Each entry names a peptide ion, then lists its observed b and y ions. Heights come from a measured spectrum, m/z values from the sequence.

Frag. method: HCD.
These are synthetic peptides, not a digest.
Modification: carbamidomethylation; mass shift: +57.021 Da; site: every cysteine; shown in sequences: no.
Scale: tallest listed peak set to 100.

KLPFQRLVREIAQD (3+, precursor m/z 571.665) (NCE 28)
mass:134.045; y:2.0; ion:y_1+
mass:242.186; y:6.0; ion:b_2+
mass:687.878; y:1.0; ion:y_11++
mass:726.446; y:3.0; ion:b_12++
mass:736.404; y:100.0; ion:y_12++
mass:790.475; y:2.0; ion:b_13++
mass:792.946; y:16.0; ion:y_13++

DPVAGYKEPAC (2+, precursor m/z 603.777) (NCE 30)
mass:179.048; y:64.0; ion:y_1+
mass:213.087; y:71.0; ion:b_2+
mass:250.086; y:17.0; ion:y_2+
mass:312.155; y:100.0; ion:b_3+
mass:347.138; y:73.0; ion:y_3+
mass:383.193; y:51.0; ion:b_4+
mass:440.214; y:16.0; ion:b_5+
mass:476.181; y:18.0; ion:y_4+
mass:479.237; y:7.0; ion:b_9++
mass:546.263; y:10.0; ion:y_10++
mass:767.339; y:20.0; ion:y_6+
mass:824.361; y:78.0; ion:y_7+
mass:860.415; y:13.0; ion:b_8+
mass:895.398; y:94.0; ion:y_8+
mass:994.466; y:22.0; ion:y_9+
mass:1028.505; y:13.0; ion:b_10+

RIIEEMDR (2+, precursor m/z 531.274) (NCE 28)
mass:175.119; y:100.0; ion:y_1+
mass:290.146; y:1.0; ion:y_2+
mass:383.277; y:6.0; ion:b_3+
mass:421.186; y:20.0; ion:y_3+
mass:512.319; y:21.0; ion:b_4+
mass:550.229; y:19.0; ion:y_4+
mass:641.362; y:32.0; ion:b_5+
mass:679.272; y:7.0; ion:y_5+
mass:772.402; y:15.0; ion:b_6+
mass:792.356; y:18.0; ion:y_6+
mass:887.429; y:99.0; ion:b_7+
mass:905.440; y:36.0; ion:y_7+

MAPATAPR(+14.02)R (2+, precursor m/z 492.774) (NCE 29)
mass:175.119; y:5.0; ion:y_1+
mass:203.085; y:5.0; ion:b_2+
mass:300.138; y:2.0; ion:b_3+
mass:391.735; y:100.0; ion:y_7++
mass:427.254; y:13.0; ion:y_8++
mass:442.288; y:5.0; ion:y_3+
mass:513.326; y:2.0; ion:y_4+
mass:614.373; y:4.0; ion:y_5+
mass:685.410; y:2.0; ion:y_6+
mass:782.463; y:9.0; ion:y_7+
mass:810.429; y:2.0; ion:b_8+

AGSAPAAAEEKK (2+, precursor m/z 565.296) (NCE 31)
mass:129.066; y:4.0; ion:b_2+
mass:147.113; y:8.0; ion:y_1+
mass:216.098; y:20.0; ion:b_3+
mass:275.208; y:6.0; ion:y_2+
mass:287.135; y:10.0; ion:b_4+
mass:384.188; y:2.0; ion:b_5+
mass:404.250; y:4.0; ion:y_3+
mass:422.232; y:53.0; ion:y_8++
mass:455.225; y:2.0; ion:b_6+
mass:457.751; y:10.0; ion:y_9++
mass:501.267; y:6.0; ion:y_10++
mass:529.777; y:5.0; ion:y_11++
mass:533.293; y:3.0; ion:y_4+
mass:604.330; y:5.0; ion:y_5+
mass:675.367; y:10.0; ion:y_6+
mass:746.404; y:9.0; ion:y_7+
mass:843.457; y:100.0; ion:y_8+
mass:914.494; y:5.0; ion:y_9+
mass:1001.526; y:5.0; ion:y_10+

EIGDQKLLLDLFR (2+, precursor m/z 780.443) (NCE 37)
mass:175.119; y:27.0; ion:y_1+
mass:243.134; y:6.0; ion:b_2+
mass:322.187; y:9.0; ion:y_2+
mass:415.182; y:3.0; ion:b_4+
mass:435.271; y:69.0; ion:y_3+
mass:509.326; y:4.0; ion:y_8++
mass:550.298; y:27.0; ion:y_4+
mass:573.356; y:1.0; ion:y_9++
mass:659.380; y:4.0; ion:y_11++
mass:663.382; y:42.0; ion:y_5+
mass:671.336; y:1.0; ion:b_6+
mass:715.922; y:2.0; ion:y_12++
mass:776.466; y:86.0; ion:y_6+
mass:784.420; y:4.0; ion:b_7+
mass:889.551; y:100.0; ion:y_7+
mass:897.504; y:1.0; ion:b_8+
mass:1017.646; y:40.0; ion:y_8+
mass:1125.615; y:1.0; ion:b_10+
mass:1145.704; y:19.0; ion:y_9+
mass:1260.731; y:6.0; ion:y_10+
mass:1317.753; y:28.0; ion:y_11+

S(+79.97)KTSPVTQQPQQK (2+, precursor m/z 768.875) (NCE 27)
mass:147.113; y:9.0; ion:y_1+
mass:275.171; y:13.0; ion:y_2+
mass:296.101; y:14.0; ion:b_2+
mass:397.148; y:13.0; ion:b_3+
mass:403.230; y:4.0; ion:y_3+
mass:484.180; y:22.0; ion:b_4+
mass:500.283; y:88.0; ion:y_4+
mass:527.288; y:10.0; ion:y_9++
mass:570.804; y:7.0; ion:y_10++
mass:621.328; y:4.0; ion:y_11++
mass:628.341; y:20.0; ion:y_5+
mass:680.302; y:5.0; ion:b_6+
mass:685.375; y:25.0; ion:y_12++
mass:695.822; y:3.0; ion:b_12++
mass:756.400; y:16.0; ion:y_6+
mass:781.349; y:4.0; ion:b_7+
mass:857.448; y:44.0; ion:y_7+
mass:909.408; y:6.0; ion:b_8+
mass:956.516; y:5.0; ion:y_8+
mass:1037.466; y:23.0; ion:b_9+
mass:1053.569; y:100.0; ion:y_9+
mass:1134.519; y:1.0; ion:b_10+
mass:1140.601; y:64.0; ion:y_10+
mass:1241.648; y:36.0; ion:y_11+
mass:1262.578; y:4.0; ion:b_11+
mass:1390.636; y:4.0; ion:b_12+

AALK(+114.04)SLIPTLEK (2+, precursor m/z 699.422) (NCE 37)
mass:143.081; y:5.0; ion:b_2+
mass:147.113; y:8.0; ion:y_1+
mass:256.166; y:4.0; ion:b_3+
mass:276.155; y:11.0; ion:y_2+
mass:389.239; y:13.0; ion:y_3+
mass:490.287; y:7.0; ion:y_4+
mass:498.303; y:4.0; ion:b_4+
mass:571.843; y:3.0; ion:y_9++
mass:585.336; y:1.0; ion:b_5+
mass:587.340; y:100.0; ion:y_5+
mass:628.385; y:2.0; ion:y_10++
mass:698.420; y:3.0; ion:b_6+
mass:700.424; y:13.0; ion:y_6+
mass:811.504; y:2.0; ion:b_7+
mass:813.508; y:8.0; ion:y_7+
mass:900.540; y:28.0; ion:y_8+
mass:1142.678; y:4.0; ion:y_9+